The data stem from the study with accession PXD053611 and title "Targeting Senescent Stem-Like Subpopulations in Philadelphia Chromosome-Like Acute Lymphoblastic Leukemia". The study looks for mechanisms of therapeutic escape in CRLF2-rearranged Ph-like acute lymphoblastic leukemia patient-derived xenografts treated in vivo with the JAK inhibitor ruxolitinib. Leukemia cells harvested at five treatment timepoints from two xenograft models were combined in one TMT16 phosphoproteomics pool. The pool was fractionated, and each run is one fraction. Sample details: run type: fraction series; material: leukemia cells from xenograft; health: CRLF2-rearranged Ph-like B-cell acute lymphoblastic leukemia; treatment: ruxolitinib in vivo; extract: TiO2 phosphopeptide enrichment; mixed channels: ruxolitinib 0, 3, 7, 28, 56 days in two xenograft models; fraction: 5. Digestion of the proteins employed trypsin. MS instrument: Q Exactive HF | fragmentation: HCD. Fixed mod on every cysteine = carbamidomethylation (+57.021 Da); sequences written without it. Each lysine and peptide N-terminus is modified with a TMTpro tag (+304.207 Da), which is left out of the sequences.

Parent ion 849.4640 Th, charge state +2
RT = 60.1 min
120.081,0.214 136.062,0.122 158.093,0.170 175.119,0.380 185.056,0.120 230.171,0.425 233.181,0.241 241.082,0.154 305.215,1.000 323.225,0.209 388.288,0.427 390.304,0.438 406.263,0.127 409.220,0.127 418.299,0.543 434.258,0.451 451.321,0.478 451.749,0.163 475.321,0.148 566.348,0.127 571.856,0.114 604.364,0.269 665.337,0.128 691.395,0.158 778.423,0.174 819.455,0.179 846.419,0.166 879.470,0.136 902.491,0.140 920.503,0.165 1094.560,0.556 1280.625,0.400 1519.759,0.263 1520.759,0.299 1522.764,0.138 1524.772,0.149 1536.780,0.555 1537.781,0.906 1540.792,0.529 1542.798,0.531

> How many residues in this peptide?
Length: 12 residues.

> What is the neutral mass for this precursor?
Mass (neutral) 1696.913 Da, computed as (m/z − 1.00728) × 2.

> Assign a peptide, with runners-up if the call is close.
LGESQTLQQFSR
P(correct): 0.99

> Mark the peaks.
imm. F = 120.081, y_1-17 = 158.093, y_1 = 175.119, cleaved tag = 305.215, a_1 = 390.304, y_3 = 409.220, b_1 = 418.299, b_2 = 475.321, b_3 = 604.364, y_5 = 665.337, b_4 = 691.395, y_6 = 778.423, b_5 = 819.455, y_7 = 879.470, b_6-18 = 902.491, b_6 = 920.503, y_9 = 1094.560, y_11 = 1280.625

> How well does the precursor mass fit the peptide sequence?
Calc. m/z 849.4607, error +3.9 ppm.

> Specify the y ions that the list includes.
y1, y3, y5, y6, y7, y9 and y11.

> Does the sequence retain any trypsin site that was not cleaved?
None present.

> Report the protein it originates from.
Spectrin alpha chain, non-erythrocytic 1 (Sptan1, P16546), residues 1547 to 1558.